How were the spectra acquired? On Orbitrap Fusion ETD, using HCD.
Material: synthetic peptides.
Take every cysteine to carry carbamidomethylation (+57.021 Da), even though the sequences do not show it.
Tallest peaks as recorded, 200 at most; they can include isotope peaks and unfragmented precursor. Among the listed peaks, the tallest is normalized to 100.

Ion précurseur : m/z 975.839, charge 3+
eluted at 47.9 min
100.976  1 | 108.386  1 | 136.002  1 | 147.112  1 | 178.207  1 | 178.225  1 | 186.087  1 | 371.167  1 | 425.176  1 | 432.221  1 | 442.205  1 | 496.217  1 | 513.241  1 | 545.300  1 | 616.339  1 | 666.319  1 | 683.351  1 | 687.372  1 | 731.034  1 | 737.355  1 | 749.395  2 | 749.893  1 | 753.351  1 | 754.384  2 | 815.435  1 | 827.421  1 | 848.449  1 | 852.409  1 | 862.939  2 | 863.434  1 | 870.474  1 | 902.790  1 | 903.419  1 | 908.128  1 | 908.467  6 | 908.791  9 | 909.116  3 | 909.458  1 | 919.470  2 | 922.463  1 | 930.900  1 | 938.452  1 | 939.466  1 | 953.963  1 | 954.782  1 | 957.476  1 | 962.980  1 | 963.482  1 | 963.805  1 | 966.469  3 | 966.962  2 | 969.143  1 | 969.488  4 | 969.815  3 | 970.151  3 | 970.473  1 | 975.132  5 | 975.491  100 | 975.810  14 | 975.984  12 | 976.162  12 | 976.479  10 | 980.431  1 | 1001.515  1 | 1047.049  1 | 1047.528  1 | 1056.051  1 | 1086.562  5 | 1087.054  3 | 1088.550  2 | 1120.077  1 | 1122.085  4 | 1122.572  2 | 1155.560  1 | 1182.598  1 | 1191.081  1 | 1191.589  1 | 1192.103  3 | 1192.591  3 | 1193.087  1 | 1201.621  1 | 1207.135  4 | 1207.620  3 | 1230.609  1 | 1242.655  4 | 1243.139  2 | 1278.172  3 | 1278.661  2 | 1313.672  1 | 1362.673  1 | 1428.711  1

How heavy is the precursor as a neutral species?
The neutral mass is 2924.495 Da, from (m/z − 1.00728) × 3.

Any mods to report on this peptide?
Nope.

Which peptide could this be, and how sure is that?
{"NANAAAGLAPEHIPTPGAALSWQAAIDAAR": "99%"}

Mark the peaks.
b2 at 186.087, b4 at 371.167, b5-NH3 at 425.176, y4 at 432.221, b5 at 442.205, b6-NH3 at 496.217, b6 at 513.241, y5 at 545.300, y6 at 616.339, b8-NH3 at 666.319, b8 at 683.351, y7 at 687.372, b9-NH3 at 737.355, y15 2+ at 749.395, y15 2+ isotope at 749.893, b9 at 754.384, y8 at 815.435, b18 2+ at 827.421, y17 2+ at 848.449, b19 2+ at 862.939, b19 2+ isotope at 863.434, b20 2+ at 919.470, b21 2+ at 962.980, b21 2+ isotope at 963.482, y9 at 1001.515, b22-H2O 2+ at 1047.049, b22-NH3 2+ at 1047.528, b22 2+ at 1056.051, y21 2+ at 1086.562, y21 2+ isotope at 1087.054, y10 at 1088.550, b23 2+ at 1120.077, y22 2+ at 1122.085, y22 2+ isotope at 1122.572, b25-NH3 2+ at 1182.598, y11 at 1201.621, y24 2+ at 1207.135, y24 2+ isotope at 1207.620, b13 at 1230.609, y25 2+ at 1242.655, y25 2+ isotope at 1243.139, y26 2+ at 1278.172, y26 2+ isotope at 1278.661, y27 2+ at 1313.672, b15 at 1428.711

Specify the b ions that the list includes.
b2, b4, b5, b6, b8, b9, b13, b15, b18, b19, b20, b21, b22 and b23.

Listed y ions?
y4, y5, y6, y7, y8, y9, y10, y11, y15, y17, y21, y22, y24, y25, y26 and y27.